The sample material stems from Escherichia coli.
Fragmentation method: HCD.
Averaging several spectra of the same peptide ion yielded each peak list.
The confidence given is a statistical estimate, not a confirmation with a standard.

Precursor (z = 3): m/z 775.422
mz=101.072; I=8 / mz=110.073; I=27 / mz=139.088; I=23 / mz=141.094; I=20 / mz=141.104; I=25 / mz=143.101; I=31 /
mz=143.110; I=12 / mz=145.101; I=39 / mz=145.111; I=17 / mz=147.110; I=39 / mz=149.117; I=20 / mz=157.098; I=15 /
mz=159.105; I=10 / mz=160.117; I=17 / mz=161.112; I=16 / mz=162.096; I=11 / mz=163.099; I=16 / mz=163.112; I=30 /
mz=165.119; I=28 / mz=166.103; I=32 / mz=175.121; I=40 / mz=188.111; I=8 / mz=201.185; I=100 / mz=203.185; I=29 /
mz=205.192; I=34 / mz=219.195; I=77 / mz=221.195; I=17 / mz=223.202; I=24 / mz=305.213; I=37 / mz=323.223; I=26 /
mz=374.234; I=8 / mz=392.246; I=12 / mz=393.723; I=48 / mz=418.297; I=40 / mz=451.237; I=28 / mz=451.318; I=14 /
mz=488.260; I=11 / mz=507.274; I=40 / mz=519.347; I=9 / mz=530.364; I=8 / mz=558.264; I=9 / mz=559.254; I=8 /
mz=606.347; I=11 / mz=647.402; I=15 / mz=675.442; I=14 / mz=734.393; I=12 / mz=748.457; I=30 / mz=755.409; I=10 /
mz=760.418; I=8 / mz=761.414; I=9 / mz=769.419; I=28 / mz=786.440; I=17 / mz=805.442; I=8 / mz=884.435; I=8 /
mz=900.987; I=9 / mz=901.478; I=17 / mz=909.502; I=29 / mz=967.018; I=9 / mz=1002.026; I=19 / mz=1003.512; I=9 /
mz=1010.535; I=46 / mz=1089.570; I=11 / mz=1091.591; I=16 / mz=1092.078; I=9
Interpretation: [iTRAQ8plex]-SDVQAAK[iTRAQ8plex]DDAARANQR
Confidence: confident
Alternatives: none close
Mods: an iTRAQ 8-plex tag on the N-terminus and an iTRAQ 8-plex tag on K7 | Elemental formula: C81[13C]14H162N32[15N]2O33 | Theoretical neutral mass: 2323.2454 Da | Share of listed intensity explained: 28% | Backbone bonds with an ion: 9 of 15 | From protein: Major outer membrane lipoprotein Lpp (lpp, P69776) | Order not shown by the fragments: A6-D8, A10-R12, A13-Q15
Annotation:
imm. Q	101.07
y1	175.12
intact tag	305.21
b1	392.25
y7++	393.72
y8++	451.24
y4	488.26
b2	507.27
b3	606.35
b4	734.39
y11++	760.42
b9-NH3++	761.41
prec-H2O+++	769.42
y7	786.44
b5	805.44
y8-NH3	884.44
y14-NH3++	900.99
y8	901.48
y14++	909.50
y15++	967.02